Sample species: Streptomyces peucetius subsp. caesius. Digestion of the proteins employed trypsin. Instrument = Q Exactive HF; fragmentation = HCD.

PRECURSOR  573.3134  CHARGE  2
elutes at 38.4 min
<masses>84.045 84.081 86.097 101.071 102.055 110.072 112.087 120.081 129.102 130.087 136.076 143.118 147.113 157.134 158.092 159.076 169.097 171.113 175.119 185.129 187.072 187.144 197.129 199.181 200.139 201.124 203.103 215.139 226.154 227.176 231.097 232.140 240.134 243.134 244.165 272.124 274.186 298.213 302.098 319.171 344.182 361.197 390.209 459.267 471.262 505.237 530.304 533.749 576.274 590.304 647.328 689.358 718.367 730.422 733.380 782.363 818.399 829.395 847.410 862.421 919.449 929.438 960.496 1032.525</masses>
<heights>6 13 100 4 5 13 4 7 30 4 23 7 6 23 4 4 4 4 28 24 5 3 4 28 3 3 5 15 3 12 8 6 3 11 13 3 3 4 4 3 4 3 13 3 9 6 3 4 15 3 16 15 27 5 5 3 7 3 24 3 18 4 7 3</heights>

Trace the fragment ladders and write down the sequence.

Precursor neutral mass is 1144.612 Da (m/z 573.3134, charge state 2+).

y ions, from the C-terminus, starting at water plus a proton (19.018):
y1 175.119: +156.101 = R
y2 232.140: +57.021 = G
y3 319.171: +87.031 = S
y4 390.209: +71.038 = A
y5 505.237: +115.028 = D
y6 576.274: +71.037 = A
y7 689.358: +113.084 = L/I
y8 818.399: +129.041 = E
y9 919.449: +101.050 = T
y10 1032.525: +113.076 = L/I
Intact peptide (MH+) less the final y ion: 113.09 = L/I

The peptide matched here is LLTELADASGR; its mass is calculated as 1144.609 Da. Telling L from I takes more than these masses.

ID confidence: 0.99
Ion assignments: 84.045 imm E-H2O, 86.097 imm L/I, 102.055 imm E, 112.087 imm R-NH3, 158.092 y1-NH3+, 175.119 y1+, 199.181 a2+, 227.176 b2+, 232.140 y2+, 319.171 y3+, 344.182 int. LTE, 390.209 y4+, 505.237 y5+, 576.274 y6+, 689.358 y7+, 818.399 y8+, 919.449 y9+, 1032.525 y10+